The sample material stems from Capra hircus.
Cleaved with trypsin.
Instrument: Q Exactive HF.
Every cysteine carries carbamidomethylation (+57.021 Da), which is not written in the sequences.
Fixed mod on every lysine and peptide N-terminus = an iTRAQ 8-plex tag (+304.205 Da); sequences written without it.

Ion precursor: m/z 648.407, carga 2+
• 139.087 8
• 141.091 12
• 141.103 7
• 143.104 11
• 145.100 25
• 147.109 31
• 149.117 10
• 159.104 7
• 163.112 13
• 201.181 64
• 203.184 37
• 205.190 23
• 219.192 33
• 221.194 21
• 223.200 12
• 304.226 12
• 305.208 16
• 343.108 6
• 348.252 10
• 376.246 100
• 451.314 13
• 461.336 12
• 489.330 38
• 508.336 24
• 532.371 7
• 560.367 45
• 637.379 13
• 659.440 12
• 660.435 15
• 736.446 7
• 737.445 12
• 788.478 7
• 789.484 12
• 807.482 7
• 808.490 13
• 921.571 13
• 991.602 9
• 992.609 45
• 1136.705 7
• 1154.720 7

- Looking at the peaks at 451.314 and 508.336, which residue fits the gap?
  They sit 57.022 apart, and that matches glycine (G) (residue mass 57.021).

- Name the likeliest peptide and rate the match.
  1) ALAVEGK [confident]

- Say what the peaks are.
  451.314 = y1 | 508.336 = y2 | 637.379 = y3 | 736.446 = y4 | 807.482 = y5 | 376.246 = b1 | 489.330 = b2 | 560.367 = b3 | 659.440 = b4 | 788.478 = b5 | 348.252 = a1 | 461.336 = a2 | 532.371 = a3 | 305.208 = intact tag

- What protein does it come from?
  Spectrin beta chain (SPTBN4, A0A452EPS0), residues 290 to 296; it is shared, with other genes numbering 15.

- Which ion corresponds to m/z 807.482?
  m/z 807.482, ion y5, the last 5 residues (AVEGK), charge 1+.